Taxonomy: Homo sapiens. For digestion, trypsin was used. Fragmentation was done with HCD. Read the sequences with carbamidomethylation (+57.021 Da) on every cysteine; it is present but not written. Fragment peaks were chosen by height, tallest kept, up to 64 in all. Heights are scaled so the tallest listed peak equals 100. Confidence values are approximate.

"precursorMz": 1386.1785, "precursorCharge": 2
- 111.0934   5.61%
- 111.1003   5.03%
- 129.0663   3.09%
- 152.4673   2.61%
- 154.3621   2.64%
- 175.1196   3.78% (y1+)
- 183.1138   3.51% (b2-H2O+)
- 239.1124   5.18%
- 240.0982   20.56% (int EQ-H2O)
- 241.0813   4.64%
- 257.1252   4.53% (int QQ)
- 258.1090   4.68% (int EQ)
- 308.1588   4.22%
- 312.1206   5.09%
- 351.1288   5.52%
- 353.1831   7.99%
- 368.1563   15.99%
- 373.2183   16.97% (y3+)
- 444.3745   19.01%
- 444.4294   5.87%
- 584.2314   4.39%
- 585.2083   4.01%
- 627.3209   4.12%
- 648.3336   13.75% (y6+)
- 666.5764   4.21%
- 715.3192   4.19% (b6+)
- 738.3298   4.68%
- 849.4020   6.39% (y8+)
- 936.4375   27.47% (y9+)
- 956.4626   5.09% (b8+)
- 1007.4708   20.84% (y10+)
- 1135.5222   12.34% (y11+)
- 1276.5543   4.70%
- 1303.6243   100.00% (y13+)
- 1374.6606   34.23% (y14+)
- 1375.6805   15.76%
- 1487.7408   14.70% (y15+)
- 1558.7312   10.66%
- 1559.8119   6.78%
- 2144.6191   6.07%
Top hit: ISEEQQQLQ[+0.9840]QALAPAQASSNSSTPTR
ID confidence: 40%
Other possibilities: ISEEQQQLQQ[+0.9840]ALAPAQASSNSSTPTR (confidence 40%); ISEEQQQLQQALAPAQASSNSSTPTR picked at isotope +1 (confidence 10%); anything else (confidence 10%)
From protein: Golgin subfamily A member 4 (GOLGA4, Q13439); Observed mass: 2770.342 Da